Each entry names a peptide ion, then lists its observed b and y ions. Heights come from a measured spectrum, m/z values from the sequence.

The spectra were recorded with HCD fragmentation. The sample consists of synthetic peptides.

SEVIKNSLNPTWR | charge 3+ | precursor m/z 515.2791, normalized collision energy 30
```
1) [175.1190,103] [y1]
2) [217.0819,559] [b2]
3) [280.1530,260] [y4++]
4) [316.1503,204] [b3]
5) [337.1745,18] [y5++]
6) [361.1983,77] [y2]
7) [379.7058,11] [b7++]
8) [429.2344,57] [b4]
9) [462.2459,123] [y3]
10) [558.3015,245] [y9++]
11) [559.2987,999] [y4]
12) [614.8435,130] [y10++]
13) [664.3777,151] [y11++]
14) [671.3723,48] [b6]
15) [673.3416,476] [y5]
16) [758.4043,201] [b7]
17) [786.4257,57] [y6]
18) [871.4883,66] [b8]
19) [873.4577,100] [y7]
20) [987.5007,177] [y8]
21) [1115.5956,43] [y9]
```

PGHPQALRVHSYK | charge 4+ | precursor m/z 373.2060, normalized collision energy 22
```
1) [146.5739,21] [b3++]
2) [147.1128,48] [y1]
3) [155.0815,7] [b2]
4) [199.1077,5] [y3++]
5) [259.1295,28] [b5++]
6) [292.1404,236] [b3]
7) [294.6481,4] [b6++]
8) [310.1761,14] [y2]
9) [319.5190,5] [b9+++]
10) [365.2053,19] [b10+++]
11) [394.2160,64] [b11+++]
12) [395.2219,42] [y6++]
13) [397.2082,23] [y3]
14) [400.2279,999] [y10+++]
15) [429.2407,6] [b8++]
16) [445.9142,12] [y11+++]
17) [448.5704,18] [b12+++]
18) [451.7640,27] [y7++]
19) [464.9214,100] [y12+++]
20) [478.7749,17] [b9++]
21) [487.2825,191] [y8++]
22) [547.3043,28] [b10++]
23) [551.3118,121] [y9++]
24) [590.8203,51] [b11++]
25) [599.8382,139] [y10++]
26) [633.3355,5] [y5]
```

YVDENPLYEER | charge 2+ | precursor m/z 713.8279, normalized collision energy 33
```
1) [175.1190,141] [y1]
2) [263.1390,264] [b2]
3) [304.1616,191] [y2]
4) [378.1660,215] [b3]
5) [403.7058,66] [y6++]
6) [433.2041,135] [y3]
7) [460.7273,9] [y7++]
8) [507.2086,49] [b4]
9) [596.2675,195] [y4]
10) [621.2515,22] [b5]
11) [632.2962,17] [y10++]
12) [709.3515,86] [y5]
13) [718.3043,8] [b6]
14) [806.4043,999] [y6]
15) [831.3883,4] [b7]
16) [920.4472,298] [y7]
17) [1049.4899,191] [y8]
18) [1164.5167,754] [y9]
19) [1263.5852,62] [y10]
```

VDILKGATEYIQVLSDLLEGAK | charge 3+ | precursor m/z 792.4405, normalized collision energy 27
```
1) [147.1128,100] [y1]
2) [275.1714,111] [y3]
3) [328.1867,62] [b3]
4) [404.2140,71] [y4]
5) [545.7926,246] [b10++]
6) [602.3346,112] [b11++]
7) [630.3821,100] [y6]
8) [666.3639,256] [b12++]
9) [697.4243,74] [b7]
10) [715.8981,162] [b13++]
11) [745.4091,180] [y7]
12) [832.4411,779] [y8]
13) [873.4696,48] [b16++]
14) [927.5146,284] [b9]
15) [945.5251,999] [y9]
16) [1044.5935,323] [y10]
17) [1090.5779,494] [b10]
18) [1172.6521,247] [y11]
19) [1203.6620,187] [b11]
```

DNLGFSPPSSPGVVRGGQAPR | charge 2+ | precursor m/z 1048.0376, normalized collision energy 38
```
1) [175.1190,323] [y1]
2) [230.0771,992] [b2]
3) [272.1717,334] [y2]
4) [343.1612,352] [b3]
5) [343.2088,104] [y3]
6) [400.1827,371] [b4]
7) [547.3149,321] [y11++]
8) [585.3104,289] [y6]
9) [590.8309,157] [y12++]
10) [682.8733,133] [y14++]
11) [731.3997,999] [y15++]
12) [774.9157,117] [y16++]
13) [876.9606,175] [y18++]
14) [990.5241,817] [y20++]
15) [1364.7394,106] [y14]
16) [1461.7921,119] [y15]
17) [1752.8663,98] [b18]
```